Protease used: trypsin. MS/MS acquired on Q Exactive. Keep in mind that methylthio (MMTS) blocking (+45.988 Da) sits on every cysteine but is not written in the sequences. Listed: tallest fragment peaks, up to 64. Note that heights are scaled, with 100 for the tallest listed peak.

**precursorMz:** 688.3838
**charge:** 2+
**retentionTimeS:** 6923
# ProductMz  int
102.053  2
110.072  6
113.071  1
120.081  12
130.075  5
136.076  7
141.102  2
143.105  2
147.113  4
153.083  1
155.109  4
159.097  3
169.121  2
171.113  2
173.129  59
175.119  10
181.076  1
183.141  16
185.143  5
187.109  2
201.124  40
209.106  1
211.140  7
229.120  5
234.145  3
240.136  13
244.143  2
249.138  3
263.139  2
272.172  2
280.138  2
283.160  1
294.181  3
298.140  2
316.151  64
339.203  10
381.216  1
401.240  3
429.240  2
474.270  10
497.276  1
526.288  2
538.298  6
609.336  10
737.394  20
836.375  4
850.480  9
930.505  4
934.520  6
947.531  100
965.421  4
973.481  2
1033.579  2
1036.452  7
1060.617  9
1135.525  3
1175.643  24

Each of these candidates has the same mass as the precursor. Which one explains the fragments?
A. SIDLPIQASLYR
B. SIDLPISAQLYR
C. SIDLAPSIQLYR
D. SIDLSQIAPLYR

Best fit: A
Per candidate, the matched b and y ions number 13 for A, 11 for B, 8 for C and 8 for D.

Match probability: 0.99
Annotation:
947.531  y8
316.151  b3
173.129  a2
201.124  b2
1175.643  y10
737.394  y6
339.203  internal-PIQ
609.336  y5
474.270  y8++
175.119  y1
850.480  y7
1060.617  y9
136.076  immonium Y
538.298  y4
229.120  internal-ID
930.505  y8-NH3
401.240  a4
298.140  b3-H2O
429.240  b4
526.288  b5
497.276  internal-PIQAS